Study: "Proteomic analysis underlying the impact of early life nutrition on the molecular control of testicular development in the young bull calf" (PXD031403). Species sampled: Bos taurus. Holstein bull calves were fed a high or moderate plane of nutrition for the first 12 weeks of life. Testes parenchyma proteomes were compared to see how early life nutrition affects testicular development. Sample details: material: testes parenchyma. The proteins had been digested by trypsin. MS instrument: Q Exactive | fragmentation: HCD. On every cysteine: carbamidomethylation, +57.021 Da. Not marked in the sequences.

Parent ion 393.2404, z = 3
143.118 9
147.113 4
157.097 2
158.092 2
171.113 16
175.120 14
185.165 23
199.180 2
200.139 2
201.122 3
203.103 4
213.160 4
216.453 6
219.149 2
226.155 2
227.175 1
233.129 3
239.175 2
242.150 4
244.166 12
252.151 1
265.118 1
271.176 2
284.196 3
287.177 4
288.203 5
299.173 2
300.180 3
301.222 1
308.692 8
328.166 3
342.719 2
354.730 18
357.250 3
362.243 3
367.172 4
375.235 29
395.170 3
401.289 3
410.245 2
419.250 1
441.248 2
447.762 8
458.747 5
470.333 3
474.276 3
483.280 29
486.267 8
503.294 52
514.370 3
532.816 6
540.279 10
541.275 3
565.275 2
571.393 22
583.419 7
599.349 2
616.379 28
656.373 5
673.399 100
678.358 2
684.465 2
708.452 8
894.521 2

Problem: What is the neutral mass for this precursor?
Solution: 1176.699 Da, found by subtracting 1.00728 from the m/z and multiplying the difference by 3.

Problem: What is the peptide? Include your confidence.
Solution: LVAGEHGLIIR
Chance of being right: 99%
Other contenders: none in contention

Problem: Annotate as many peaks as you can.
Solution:
175.120,y1
288.203,y2
401.289,y3
514.370,y4
571.393,y5
708.452,y6
354.730,y6^2
419.250,y7^2
894.521,y8
447.762,y8^2
483.280,y9^2
532.816,y10^2
213.160,b2
284.196,b3
158.092,y1-NH3
271.176,y2-NH3
410.245,y7-H2O^2
474.276,y9-H2O^2
185.165,a2
395.170,int. AGEH

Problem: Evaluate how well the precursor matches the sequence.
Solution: Error in ppm: +1.3 (calculated m/z 393.2399).